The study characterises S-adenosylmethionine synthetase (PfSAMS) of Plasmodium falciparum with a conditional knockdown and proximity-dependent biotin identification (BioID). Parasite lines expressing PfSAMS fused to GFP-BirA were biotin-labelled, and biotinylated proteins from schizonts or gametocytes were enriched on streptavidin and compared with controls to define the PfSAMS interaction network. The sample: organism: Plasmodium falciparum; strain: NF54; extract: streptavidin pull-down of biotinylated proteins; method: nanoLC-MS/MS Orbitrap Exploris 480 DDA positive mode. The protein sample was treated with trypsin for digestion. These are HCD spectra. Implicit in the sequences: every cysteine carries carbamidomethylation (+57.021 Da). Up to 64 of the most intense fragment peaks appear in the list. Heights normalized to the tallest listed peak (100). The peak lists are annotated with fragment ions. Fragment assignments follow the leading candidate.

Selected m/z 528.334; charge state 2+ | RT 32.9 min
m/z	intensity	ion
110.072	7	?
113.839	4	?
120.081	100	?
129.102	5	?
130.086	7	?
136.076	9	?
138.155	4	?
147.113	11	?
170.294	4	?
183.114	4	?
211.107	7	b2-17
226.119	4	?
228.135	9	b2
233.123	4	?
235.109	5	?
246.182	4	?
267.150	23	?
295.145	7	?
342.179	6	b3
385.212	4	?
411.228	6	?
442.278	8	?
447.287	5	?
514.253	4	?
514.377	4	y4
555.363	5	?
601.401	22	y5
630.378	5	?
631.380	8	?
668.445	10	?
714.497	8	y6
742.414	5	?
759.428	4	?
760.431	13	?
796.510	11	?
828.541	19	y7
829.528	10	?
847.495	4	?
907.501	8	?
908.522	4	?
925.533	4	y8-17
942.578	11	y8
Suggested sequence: INNLSLIIR
Estimated confidence: secure
PTMs: none
Chemical formula: C47H86N14O13
Cleavages seen: 5 of 8
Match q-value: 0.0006
Residues the ladder does not order: L6-R9